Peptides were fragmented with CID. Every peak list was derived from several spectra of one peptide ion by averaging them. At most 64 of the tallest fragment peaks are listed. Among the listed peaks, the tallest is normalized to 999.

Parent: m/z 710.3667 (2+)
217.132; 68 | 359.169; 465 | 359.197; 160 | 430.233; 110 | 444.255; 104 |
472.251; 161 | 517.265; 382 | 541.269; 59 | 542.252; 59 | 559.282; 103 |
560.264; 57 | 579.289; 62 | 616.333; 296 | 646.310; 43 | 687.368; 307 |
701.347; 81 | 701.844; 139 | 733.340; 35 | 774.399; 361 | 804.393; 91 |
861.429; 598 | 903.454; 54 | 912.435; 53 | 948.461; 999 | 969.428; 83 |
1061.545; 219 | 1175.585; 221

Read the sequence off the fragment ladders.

Precursor record: m/z 710.3667 | charge 2+ | neutral mass 1418.719 Da.

y fragments, read from the C-terminus, starting with one water and one proton (19.018):
y? 359.197: +340.179 = an open gap
y? 430.233: +71.036 = A
y? 517.265: +87.032 = S
y? 616.333: +99.068 = V
y? 687.368: +71.035 = A
y? 774.399: +87.031 = S
y? 861.429: +87.030 = S
y? 948.461: +87.032 = S
y? 1175.585: +227.124 = a gap that fits A + R, or L/I + N, or Q + V (order open)
Intact peptide (MH+) less the final y ion: 244.14 = a gap that fits F + P, or L/I + M (order open)

b series, read from the N-terminus, beginning at a proton (1.007):
b? 359.169: +358.162 = an open gap
b? 472.251: +113.082 = L/I
b? 559.282: +87.031 = S
b? 646.310: +87.028 = S
b? 733.340: +87.030 = S
b? 903.454: +170.114 = a gap that fits A + V, or G + L/I (order open)

Joining the ladders at b 359.169 and y 1175.585: 114.02 = N

That gives (244.14 Da)NLSSSAVSA(340.179 Da); these steps do not settle the rest. Each L may be isoleucine.

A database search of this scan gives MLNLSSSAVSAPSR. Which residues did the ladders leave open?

ML accounts for the 244.14 gap (calc. 244.125).
PSR accounts for the 340.179 gap (calc. 340.186).
Whole peptide: calculated 1418.719 Da, measured 1418.719.

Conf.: very strong, 99%
What each peak is:
217.132,a2
359.169,b3
359.197,y3
430.233,y4
444.255,a4
472.251,b4
517.265,y5
541.269,b5-18
542.252,b5-17
559.282,b5
579.289,y12-18^2+
616.333,y6
646.310,b6
687.368,y7
701.347,precursor-18^2+
701.844,precursor-17^2+
733.340,b7
774.399,y8
861.429,y9
903.454,b9
948.461,y10
1175.585,y12